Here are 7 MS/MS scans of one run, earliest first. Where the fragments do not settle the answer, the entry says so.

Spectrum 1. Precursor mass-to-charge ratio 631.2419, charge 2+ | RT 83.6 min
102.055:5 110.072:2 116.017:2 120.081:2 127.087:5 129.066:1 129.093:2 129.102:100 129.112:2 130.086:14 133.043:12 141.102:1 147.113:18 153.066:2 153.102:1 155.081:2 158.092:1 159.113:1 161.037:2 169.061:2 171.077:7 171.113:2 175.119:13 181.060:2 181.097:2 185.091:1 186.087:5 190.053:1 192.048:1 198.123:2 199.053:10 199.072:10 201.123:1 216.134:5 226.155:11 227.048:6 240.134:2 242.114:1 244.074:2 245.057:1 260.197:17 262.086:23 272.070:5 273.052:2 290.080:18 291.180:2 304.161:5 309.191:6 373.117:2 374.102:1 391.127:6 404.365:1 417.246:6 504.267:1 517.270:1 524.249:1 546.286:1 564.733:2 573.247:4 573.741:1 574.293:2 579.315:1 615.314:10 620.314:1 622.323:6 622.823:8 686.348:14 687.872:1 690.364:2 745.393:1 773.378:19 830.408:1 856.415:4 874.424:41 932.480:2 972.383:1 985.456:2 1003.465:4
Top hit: C(cam)ETSAS(ph)ELER (very high, 98%)
Precursor mass error: -0.1 ppm | Explained intensity: 38% | Protein's organism: Homo sapiens
Fragment matches: 102.055 -> E immonium, 129.112 -> R immonium, 133.043 -> a1, 158.092 -> y1-NH3, 175.119 -> y1, 262.086 -> a2, 272.070 -> b2-H2O, 290.080 -> b2, 304.161 -> y2, 373.117 -> b3-H2O, 391.127 -> b3, 417.246 -> y3, 546.286 -> y4, 615.314 -> y5-H3PO4, 686.348 -> y6-H3PO4, 773.378 -> y7-H3PO4, 874.424 -> y8-H3PO4, 1003.465 -> y9-H3PO4

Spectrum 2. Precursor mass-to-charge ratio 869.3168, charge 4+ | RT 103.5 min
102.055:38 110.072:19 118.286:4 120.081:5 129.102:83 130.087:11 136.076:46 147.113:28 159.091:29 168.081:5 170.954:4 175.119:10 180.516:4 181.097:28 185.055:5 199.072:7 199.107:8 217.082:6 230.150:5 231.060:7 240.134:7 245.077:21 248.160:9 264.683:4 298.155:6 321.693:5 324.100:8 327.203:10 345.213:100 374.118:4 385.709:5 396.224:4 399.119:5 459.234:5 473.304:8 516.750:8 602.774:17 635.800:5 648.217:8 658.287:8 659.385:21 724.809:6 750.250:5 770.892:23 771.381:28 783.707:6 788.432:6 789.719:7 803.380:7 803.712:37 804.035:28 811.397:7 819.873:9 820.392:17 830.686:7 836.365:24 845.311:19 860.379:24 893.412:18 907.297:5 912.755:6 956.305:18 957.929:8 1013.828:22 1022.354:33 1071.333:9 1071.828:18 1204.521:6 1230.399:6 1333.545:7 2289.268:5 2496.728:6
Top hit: YC(cam)SEHS(ph)VNEHEDGDGDDDEGDDEEWKPTK (low, 50%); alternatively YC(cam)S(ph)EHSVNEHEDGDGDDDEGDDEEWKPTK (low, 50%)
Protein's organism: Homo sapiens
Fragment matches, assuming the first: 102.055 -> E immonium, 110.072 -> H immonium, 129.102 -> y1-H2O, 130.087 -> y1-NH3, 136.076 -> Y immonium, 147.113 -> y1, 159.091 -> W immonium, 181.097 -> internal PT-H2O, 199.072 -> internal SE-H2O, 199.107 -> internal PT, 217.082 -> internal SE, 230.150 -> y2-H2O, 231.060 -> internal DD, 245.077 -> internal ED, 248.160 -> y2, 324.100 -> b2, 327.203 -> y3-H2O, 345.213 -> y3, 374.118 -> internal DEE, 385.709 -> y6-H2O(2+), 459.234 -> y7(2+), 473.304 -> y4, 516.750 -> y8(2+), 602.774 -> y10(2+), 658.287 -> y11-H2O(2+), 659.385 -> y5, 724.809 -> y12(2+), 788.432 -> y6, 845.311 -> b7-H3PO4, 956.305 -> b16(2+), 1013.828 -> b17(2+), 1022.354 -> b18-H3PO4(2+), 1071.333 -> b18(2+), 1071.828 -> b18(2+) isotope, 1230.399 -> b22-H3PO4(2+)

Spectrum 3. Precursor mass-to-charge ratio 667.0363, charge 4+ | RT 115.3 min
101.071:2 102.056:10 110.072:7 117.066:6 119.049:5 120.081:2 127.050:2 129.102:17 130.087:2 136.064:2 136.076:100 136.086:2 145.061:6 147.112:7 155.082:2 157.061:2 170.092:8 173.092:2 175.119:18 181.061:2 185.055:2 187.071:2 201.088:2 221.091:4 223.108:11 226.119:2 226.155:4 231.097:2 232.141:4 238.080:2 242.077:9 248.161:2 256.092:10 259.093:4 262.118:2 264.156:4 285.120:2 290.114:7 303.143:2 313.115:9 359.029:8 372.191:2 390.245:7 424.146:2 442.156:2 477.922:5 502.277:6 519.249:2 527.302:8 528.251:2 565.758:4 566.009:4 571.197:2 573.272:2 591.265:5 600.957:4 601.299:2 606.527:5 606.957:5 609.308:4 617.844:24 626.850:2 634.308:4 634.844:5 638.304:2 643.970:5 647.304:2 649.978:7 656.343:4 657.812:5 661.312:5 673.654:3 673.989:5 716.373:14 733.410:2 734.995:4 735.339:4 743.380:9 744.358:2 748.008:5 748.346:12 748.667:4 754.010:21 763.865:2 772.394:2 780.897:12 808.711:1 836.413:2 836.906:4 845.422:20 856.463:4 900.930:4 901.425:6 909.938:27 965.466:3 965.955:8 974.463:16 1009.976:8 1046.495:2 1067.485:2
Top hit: GSYGS(ph)DAEEEEYRQQLSEHSKR (low, 55%); alternatively GS(ph)YGSDAEEEEYRQQLSEHSKR (very low, 30%); alternatively GSY(ph)GSDAEEEEYRQQLSEHSKR (very low, 15%)
Protein's organism: Homo sapiens
Fragment matches, assuming the first: 101.071 -> Q immonium, 102.056 -> E immonium, 110.072 -> H immonium, 117.066 -> a2, 127.050 -> b2-H2O, 136.076 -> Y immonium, 145.061 -> b2, 173.092 -> internal AE-CO, 175.119 -> y1, 187.071 -> internal DA, 201.088 -> internal AE, 221.091 -> internal YG, 231.097 -> internal EE-CO, 259.093 -> internal EE, 264.156 -> y4(2+), 290.114 -> b3-H2O, 372.191 -> y6(2+), 390.245 -> y3, 477.922 -> y11(3+), 527.302 -> y4, 606.957 -> y14(3+), 634.844 -> y10(2+), 649.978 -> y15(3+), 656.343 -> y5, 673.654 -> y16(3+), 673.989 -> y16(3+) isotope, 716.373 -> y11(2+), 743.380 -> y6, 772.394 -> y12-NH3(2+), 780.897 -> y12(2+), 836.413 -> y13-H2O(2+), 836.906 -> y13-NH3(2+), 845.422 -> y13(2+), 856.463 -> y7, 900.930 -> y14-H2O(2+), 901.425 -> y14-NH3(2+), 909.938 -> y14(2+), 965.466 -> y15-H2O(2+), 965.955 -> y15-NH3(2+), 974.463 -> y15(2+), 1009.976 -> y16(2+), 1067.485 -> y17(2+)

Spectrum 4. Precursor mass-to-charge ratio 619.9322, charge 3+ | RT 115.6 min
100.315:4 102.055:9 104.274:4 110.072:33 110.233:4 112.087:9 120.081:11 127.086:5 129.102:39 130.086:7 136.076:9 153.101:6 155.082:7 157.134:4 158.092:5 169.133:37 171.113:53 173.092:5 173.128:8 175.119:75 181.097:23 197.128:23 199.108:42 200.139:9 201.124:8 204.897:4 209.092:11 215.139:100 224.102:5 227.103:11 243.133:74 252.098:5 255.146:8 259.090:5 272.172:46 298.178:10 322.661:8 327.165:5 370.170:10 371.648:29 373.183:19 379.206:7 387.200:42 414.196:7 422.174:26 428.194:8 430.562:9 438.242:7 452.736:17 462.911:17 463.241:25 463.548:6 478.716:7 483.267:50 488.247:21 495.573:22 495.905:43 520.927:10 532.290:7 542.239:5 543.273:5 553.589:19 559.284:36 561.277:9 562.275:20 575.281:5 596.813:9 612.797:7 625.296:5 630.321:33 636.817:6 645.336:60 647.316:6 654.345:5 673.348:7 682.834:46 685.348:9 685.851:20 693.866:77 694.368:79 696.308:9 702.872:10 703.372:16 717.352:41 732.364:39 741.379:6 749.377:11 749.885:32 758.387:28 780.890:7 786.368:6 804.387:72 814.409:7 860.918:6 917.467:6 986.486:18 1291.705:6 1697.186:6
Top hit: TPVAS(ph)THS(ph)ISSAATPDR (high, 90%); alternatively TPVAST(ph)HS(ph)ISSAATPDR (very low, 10%)
Precursor mass error: +2.2 ppm | Explained intensity: 31% | Protein's organism: Homo sapiens
Fragment matches, assuming the first: 110.072 -> H immonium, 112.087 -> R-NH3 immonium, 158.092 -> y1-NH3, 171.113 -> a2, 175.119 -> y1, 181.097 -> b2-H2O, 199.108 -> b2, 298.178 -> b3, 370.170 -> y3-NH3, 387.200 -> y3, 422.174 -> b8-H3PO4(2+), 478.716 -> b9-H3PO4(2+), 488.247 -> y4, 559.284 -> y5, 562.275 -> y11-H3PO4(2+), 612.797 -> y12-H3PO4(2+), 630.321 -> y6, 696.308 -> y13-H3PO4(2+), 717.352 -> y7, 786.368 -> y8-H2O, 804.387 -> y8, 917.467 -> y9, 986.486 -> y10-H3PO4

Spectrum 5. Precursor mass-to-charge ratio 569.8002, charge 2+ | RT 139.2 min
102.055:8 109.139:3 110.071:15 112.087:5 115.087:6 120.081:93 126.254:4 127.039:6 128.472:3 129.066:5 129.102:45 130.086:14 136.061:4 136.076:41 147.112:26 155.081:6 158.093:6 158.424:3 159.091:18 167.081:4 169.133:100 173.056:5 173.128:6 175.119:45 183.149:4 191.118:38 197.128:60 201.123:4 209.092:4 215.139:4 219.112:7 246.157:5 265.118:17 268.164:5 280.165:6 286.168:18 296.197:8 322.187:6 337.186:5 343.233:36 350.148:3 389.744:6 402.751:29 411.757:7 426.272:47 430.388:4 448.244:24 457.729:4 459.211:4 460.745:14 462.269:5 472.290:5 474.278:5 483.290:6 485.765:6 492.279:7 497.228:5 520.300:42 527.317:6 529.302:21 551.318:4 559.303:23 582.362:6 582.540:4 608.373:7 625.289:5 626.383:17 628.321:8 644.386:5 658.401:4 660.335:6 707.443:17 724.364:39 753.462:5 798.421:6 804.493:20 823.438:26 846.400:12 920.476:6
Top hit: FAPVVTT(ph)PVK (high, 95%)
Precursor mass error: +2.0 ppm | Explained intensity: 38% | Protein's organism: Homo sapiens
Fragment matches: 120.081 -> F immonium, 129.102 -> y1-H2O, 130.086 -> y1-NH3, 147.112 -> y1, 191.118 -> a2, 219.112 -> b2, 268.164 -> internal APV, 296.197 -> internal PVV, 343.233 -> y3, 411.757 -> y8-H3PO4(2+), 426.272 -> y4-H3PO4, 460.745 -> y8(2+), 527.317 -> y5-H3PO4, 625.289 -> y5, 626.383 -> y6-H3PO4, 724.364 -> y6, 823.438 -> y7, 920.476 -> y8

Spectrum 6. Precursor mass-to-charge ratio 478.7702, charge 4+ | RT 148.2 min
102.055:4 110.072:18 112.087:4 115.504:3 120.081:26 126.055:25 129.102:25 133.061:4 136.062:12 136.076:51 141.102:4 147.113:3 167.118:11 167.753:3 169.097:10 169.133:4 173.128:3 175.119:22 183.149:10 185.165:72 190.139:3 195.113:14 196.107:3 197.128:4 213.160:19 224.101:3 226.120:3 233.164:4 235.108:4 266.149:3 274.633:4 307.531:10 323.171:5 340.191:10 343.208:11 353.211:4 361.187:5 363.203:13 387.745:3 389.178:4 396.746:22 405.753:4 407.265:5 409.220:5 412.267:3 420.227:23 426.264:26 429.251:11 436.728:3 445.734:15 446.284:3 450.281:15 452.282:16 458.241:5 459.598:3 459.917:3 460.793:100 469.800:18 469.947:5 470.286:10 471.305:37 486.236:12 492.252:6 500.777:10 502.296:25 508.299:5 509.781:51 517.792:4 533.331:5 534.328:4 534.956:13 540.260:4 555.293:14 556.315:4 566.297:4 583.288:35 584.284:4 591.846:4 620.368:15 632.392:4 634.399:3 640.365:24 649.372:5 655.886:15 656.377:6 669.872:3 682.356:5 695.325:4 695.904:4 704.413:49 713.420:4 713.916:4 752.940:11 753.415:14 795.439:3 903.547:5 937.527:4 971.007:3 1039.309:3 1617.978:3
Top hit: VLPPPAGYVPIRT(ph)PARK (very high, 99%)
Precursor mass error: +1.1 ppm | Explained intensity: 54% | Protein's organism: Homo sapiens
Fragment matches: 112.087 -> R-NH3 immonium, 129.102 -> y1-H2O, 136.076 -> Y immonium, 141.102 -> internal PA-CO, 147.113 -> y1, 167.118 -> internal PP-CO, 169.097 -> internal PA, 169.133 -> internal VP-CO, 185.165 -> a2, 195.113 -> internal PP, 197.128 -> internal VP, 213.160 -> b2, 226.120 -> internal PAG, 266.149 -> internal PPA, 323.171 -> internal PPAG, 340.191 -> y8(3+), 363.203 -> internal PPPA, 407.265 -> b4, 412.267 -> y7-H3PO4(2+), 420.227 -> internal PPPAG, 460.793 -> y8-H3PO4(2+), 471.305 -> y4, 486.236 -> internal PPAGY, 500.777 -> y8-H2O(2+), 509.781 -> y8(2+), 534.956 -> y14(3+), 583.288 -> internal PPPAGY, 620.368 -> y11-H3PO4(2+), 655.886 -> y12-H3PO4(2+), 704.413 -> y13-H3PO4(2+), 752.940 -> y14-H3PO4(2+), 795.439 -> b8

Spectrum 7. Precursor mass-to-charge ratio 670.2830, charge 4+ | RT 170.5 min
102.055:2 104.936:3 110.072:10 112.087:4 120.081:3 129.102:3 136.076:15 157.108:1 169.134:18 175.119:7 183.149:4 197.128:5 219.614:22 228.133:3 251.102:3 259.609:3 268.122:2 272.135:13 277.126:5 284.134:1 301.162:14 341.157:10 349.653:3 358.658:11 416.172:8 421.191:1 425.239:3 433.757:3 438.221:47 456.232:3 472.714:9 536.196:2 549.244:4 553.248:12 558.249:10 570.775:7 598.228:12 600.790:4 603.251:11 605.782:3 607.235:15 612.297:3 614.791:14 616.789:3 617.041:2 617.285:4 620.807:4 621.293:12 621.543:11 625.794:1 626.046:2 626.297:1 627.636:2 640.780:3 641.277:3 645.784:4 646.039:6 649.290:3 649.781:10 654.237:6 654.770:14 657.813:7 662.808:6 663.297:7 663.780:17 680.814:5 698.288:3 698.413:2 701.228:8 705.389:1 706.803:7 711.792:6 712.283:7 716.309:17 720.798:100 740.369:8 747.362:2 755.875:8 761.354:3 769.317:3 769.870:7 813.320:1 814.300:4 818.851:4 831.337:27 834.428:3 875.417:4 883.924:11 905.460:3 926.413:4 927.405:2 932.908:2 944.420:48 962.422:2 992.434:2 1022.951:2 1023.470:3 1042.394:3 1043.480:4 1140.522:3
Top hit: RDS(ph)FDDRGPSLNPVLDYDHGS(ph)R (very high, 99%)
Precursor mass error: +2.6 ppm | Explained intensity: 75% | Protein's organism: Homo sapiens
Fragment matches: 110.072 -> H immonium, 112.087 -> R-NH3 immonium, 120.081 -> F immonium, 136.076 -> Y immonium, 157.108 -> y1-H2O, 169.134 -> internal PV-CO, 175.119 -> y1, 197.128 -> internal PV, 219.614 -> y4-H3PO4(2+), 228.133 -> internal LN, 272.135 -> b2, 277.126 -> y5-H3PO4(2+), 301.162 -> y3-H3PO4, 341.157 -> b3-H3PO4, 358.658 -> y6-H3PO4(2+), 416.172 -> y7-H3PO4(2+), 425.239 -> internal PVLD, 438.221 -> y4-H3PO4, 472.714 -> y8-H3PO4(2+), 536.196 -> y4, 553.248 -> y5-H3PO4, 558.249 -> b10-H3PO4(2+), 570.775 -> y10-H3PO4(2+), 598.228 -> b10-H2O(2+), 603.251 -> b5-H3PO4, 607.235 -> b10(2+), 614.791 -> b11-H3PO4(2+), 645.784 -> precursor-H3PO4(4+), 646.039 -> precursor-H3PO4(4+) isotope, 654.770 -> b11-H2O(2+), 663.780 -> b11(2+), 701.228 -> b5, 711.792 -> b12-H2O(2+), 712.283 -> b12-NH3(2+), 716.309 -> y6-H3PO4, 720.798 -> b12(2+), 769.317 -> b13(2+), 769.870 -> b14-H3PO4(2+), 814.300 -> y6, 818.851 -> b14(2+), 831.337 -> y7-H3PO4, 875.417 -> b15(2+), 883.924 -> b16-H3PO4(2+), 932.908 -> b16(2+), 944.420 -> y8-H3PO4, 1022.951 -> b18-H3PO4(2+), 1042.394 -> y8, 1043.480 -> y9-H3PO4, 1140.522 -> y10-H3PO4

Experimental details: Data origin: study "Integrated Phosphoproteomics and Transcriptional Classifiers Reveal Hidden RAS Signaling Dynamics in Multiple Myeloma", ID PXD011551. Species: Homo sapiens. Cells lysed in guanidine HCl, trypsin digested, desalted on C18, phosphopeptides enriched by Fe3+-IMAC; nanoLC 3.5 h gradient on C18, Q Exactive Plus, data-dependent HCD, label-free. The protein sample was treated with trypsin for digestion. The peptide ions were fragmented by HCD; the mass spectrometer was Q Exactive Plus.